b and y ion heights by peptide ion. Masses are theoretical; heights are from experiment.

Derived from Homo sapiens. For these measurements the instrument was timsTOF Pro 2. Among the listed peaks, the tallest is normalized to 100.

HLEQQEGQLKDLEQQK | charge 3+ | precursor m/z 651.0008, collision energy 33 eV
251.1503 | 40 <b2>
275.1714 | 24 <y2>
380.1928 | 29 <b3>
403.2299 | 35 <y3>
444.7429 | 52 <y7(2+)>
501.2849 | 52 <y8(2+)>
508.2514 | 63 <b4>
532.2620 | 23 <b9(2+)>
532.2726 | 22 <y4>
593.8250 | 45 <y10(2+)>
596.3094 | 100 <b10(2+)>
636.3100 | 58 <b5>
645.3566 | 34 <y5>
653.8229 | 23 <b11(2+)>
658.3463 | 37 <y11(2+)>
710.3650 | 43 <b12(2+)>
722.3755 | 28 <y12(2+)>
760.3835 | 46 <y6>
765.3526 | 36 <b6>
774.8863 | 26 <b13(2+)>
822.3741 | 28 <b7>
838.9156 | 40 <b14(2+)>
850.9261 | 41 <y14(2+)>
888.4785 | 25 <y7>
902.9448 | 26 <b15(2+)>
907.4681 | 33 <y15(2+)>
950.4326 | 36 <b8>
1001.5626 | 35 <y8>
1063.5167 | 21 <b9>
1186.6426 | 36 <y10>
1443.7438 | 20 <y12>

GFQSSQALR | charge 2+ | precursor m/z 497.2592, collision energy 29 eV
288.2030 | 20 <y2>
359.2401 | 30 <y3>
420.1878 | 28 <b4>
487.2987 | 22 <y4>
574.3307 | 34 <y5>
661.3628 | 100 <y6>
706.3155 | 26 <b7>
789.4213 | 28 <y7>

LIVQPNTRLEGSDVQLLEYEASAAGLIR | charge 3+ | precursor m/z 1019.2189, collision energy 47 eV
458.3085 | 65 <y4>
687.4148 | 51 <y7>
758.4519 | 63 <y8>
761.9149 | 92 <b14(2+)>
825.9441 | 48 <b15(2+)>
882.4861 | 60 <b16(2+)>
887.4945 | 52 <y9>
946.4916 | 88 <y18(2+)>
1050.5579 | 47 <y10>
1085.0812 | 65 <b19(2+)>
1149.6024 | 100 <b20(2+)>
1179.6005 | 52 <y11>
1405.7686 | 50 <y13>

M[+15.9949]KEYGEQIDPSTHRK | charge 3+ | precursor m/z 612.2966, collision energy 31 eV
363.2063 | 91 <y6(2+)>
440.2728 | 65 <y3>
477.2618 | 100 <y8(2+)>
541.3205 | 86 <y4>
555.7422 | 89 <b9(2+)>
568.2436 | 89 <b4>
605.8124 | 58 <y10(2+)>
625.2650 | 100 <b5>
628.3525 | 81 <y5>
725.4053 | 98 <y6>
754.3076 | 100 <b6>
780.3761 | 100 <y13(2+)>
840.4323 | 33 <y7>
882.3662 | 43 <b7>
953.5163 | 94 <y8>
1110.4772 | 60 <b9>

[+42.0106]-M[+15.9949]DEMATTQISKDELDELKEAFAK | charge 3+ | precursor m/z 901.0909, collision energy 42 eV
305.0802 | 78 <b2>
365.2183 | 42 <y3>
434.1228 | 45 <b3>
436.2554 | 88 <y4>
565.1633 | 81 <b4>
636.2004 | 20 <b5>
646.8403 | 96 <y11(2+)>
693.3930 | 40 <y6>
737.2480 | 50 <b6>
868.4593 | 48 <y15(2+)>
932.4885 | 51 <y16(2+)>
983.0124 | 100 <y17(2+)>
1033.5363 | 72 <y18(2+)>
1050.5466 | 35 <y9>
1069.0548 | 59 <y19(2+)>
1079.4384 | 40 <b9>
1133.5087 | 72 <b19(2+)>
1134.5751 | 54 <y20(2+)>
1199.0963 | 82 <y21(2+)>
1256.6099 | 47 <y22(2+)>
1407.7002 | 68 <y12>
1409.5923 | 42 <b12>

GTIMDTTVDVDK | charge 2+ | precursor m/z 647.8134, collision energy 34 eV
476.2351 | 62 <y4>
575.3035 | 100 <y5>
676.3512 | 81 <y6>
777.3989 | 64 <y7>
892.4258 | 67 <y8>
1023.4663 | 95 <y9>

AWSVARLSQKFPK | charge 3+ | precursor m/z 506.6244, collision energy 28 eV
244.1656 | 15 <y2>
258.1237 | 14 <b2>
515.2612 | 17 <b5>
537.8246 | 18 <y9(2+)>
587.3588 | 33 <y10(2+)>
630.8748 | 100 <y11(2+)>
686.3802 | 15 <b12(2+)>
723.9144 | 18 <y12(2+)>
784.4464 | 14 <b7>
1127.6320 | 6 <b10>

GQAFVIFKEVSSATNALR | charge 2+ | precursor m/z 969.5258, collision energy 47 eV
404.1928 | 82 <b4>
503.2613 | 91 <b5>
616.3453 | 58 <b6>
918.5003 | 100 <y9>
1047.5430 | 49 <y10>
1206.6517 | 72 <b11>
1322.7063 | 57 <y12>

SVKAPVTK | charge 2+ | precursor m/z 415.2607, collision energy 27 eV
248.1605 | 30 <y2>
386.2398 | 20 <b4>
444.2816 | 35 <y4>
515.3188 | 56 <y5>
582.3610 | 49 <b6>
643.4138 | 100 <y6>
742.4822 | 19 <y7>

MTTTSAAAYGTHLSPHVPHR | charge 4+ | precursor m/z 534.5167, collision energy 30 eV
409.2306 | 43 <y3>
508.2990 | 44 <y4>
540.2965 | 93 <y9(2+)>
590.8203 | 100 <y10(2+)>
619.3311 | 76 <y11(2+)>
700.8627 | 58 <y12(2+)>
736.3813 | 62 <y13(2+)>
807.4184 | 75 <y15(2+)>
829.4427 | 63 <y7>

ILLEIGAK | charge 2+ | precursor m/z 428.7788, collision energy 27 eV
227.1754 | 100 <b2>
388.2554 | 54 <y4>
517.2980 | 52 <y5>
630.3821 | 25 <y6>
743.4662 | 45 <y7>

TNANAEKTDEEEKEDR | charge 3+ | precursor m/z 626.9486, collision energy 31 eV
419.1885 | 17 <y3>
472.2150 | 77 <b5>
525.2227 | 83 <y8(2+)>
639.7941 | 85 <y10(2+)>
676.3260 | 44 <y5>
704.3154 | 35 <y11(2+)>
730.8286 | 31 <b13(2+)>
796.8553 | 33 <y13(2+)>
805.3687 | 46 <y6>
832.3739 | 100 <y14(2+)>
852.8634 | 77 <b15(2+)>
934.4113 | 40 <y7>
945.4272 | 33 <b9>
1150.4858 | 42 <y9>

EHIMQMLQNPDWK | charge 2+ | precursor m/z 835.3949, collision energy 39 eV
545.2719 | 70 <y4>
639.2919 | 100 <b5>
659.3148 | 80 <y5>
770.3324 | 86 <b6>
787.3734 | 28 <y6>
900.4574 | 45 <y7>
1290.5969 | 77 <y10>